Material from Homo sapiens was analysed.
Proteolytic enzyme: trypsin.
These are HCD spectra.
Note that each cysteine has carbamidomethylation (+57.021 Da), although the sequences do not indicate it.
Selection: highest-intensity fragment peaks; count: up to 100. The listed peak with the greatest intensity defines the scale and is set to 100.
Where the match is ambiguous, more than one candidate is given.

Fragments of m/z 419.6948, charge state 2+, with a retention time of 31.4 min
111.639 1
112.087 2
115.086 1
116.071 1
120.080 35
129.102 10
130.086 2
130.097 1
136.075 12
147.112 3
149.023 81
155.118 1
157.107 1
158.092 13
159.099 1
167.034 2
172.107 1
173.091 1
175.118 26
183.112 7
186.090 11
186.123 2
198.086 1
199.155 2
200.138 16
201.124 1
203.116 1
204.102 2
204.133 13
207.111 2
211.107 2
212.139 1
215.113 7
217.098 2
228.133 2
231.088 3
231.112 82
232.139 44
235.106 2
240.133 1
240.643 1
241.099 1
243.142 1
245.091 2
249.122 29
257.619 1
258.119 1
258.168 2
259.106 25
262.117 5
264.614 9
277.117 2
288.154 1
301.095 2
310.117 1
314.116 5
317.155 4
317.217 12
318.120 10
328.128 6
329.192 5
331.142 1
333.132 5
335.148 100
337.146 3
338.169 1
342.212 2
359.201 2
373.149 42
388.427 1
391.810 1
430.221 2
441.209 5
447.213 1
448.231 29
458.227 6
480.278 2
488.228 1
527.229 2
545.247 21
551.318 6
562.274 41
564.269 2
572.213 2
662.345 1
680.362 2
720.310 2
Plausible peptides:
- FENLCR - 0.85
- EFNLCR - 0.05
These differ by one swap of neighbours.
Mods: only the fixed ones
Precursor error: -6.3 ppm
Share of listed intensity explained: 49%
Backbone bonds with an ion: 4 of 5
Protein match: Putative heat shock protein HSP 90-beta 4 (HSP90AB4P, Q58FF6)
Protein's organism: Homo sapiens
Ion assignments for the leading candidate:
112.087  immonium R-NH3
120.080  immonium F
157.107  y1-H2O
158.092  y1-NH3
175.118  y1
200.138  int(NL-CO)
228.133  int(NL)
249.122  a2
259.106  b2-H2O
277.117  b2
318.120  y2-NH3
335.148  y2
373.149  b3-H2O
430.221  y3-H2O
448.231  y3
545.247  y4-NH3
562.274  y4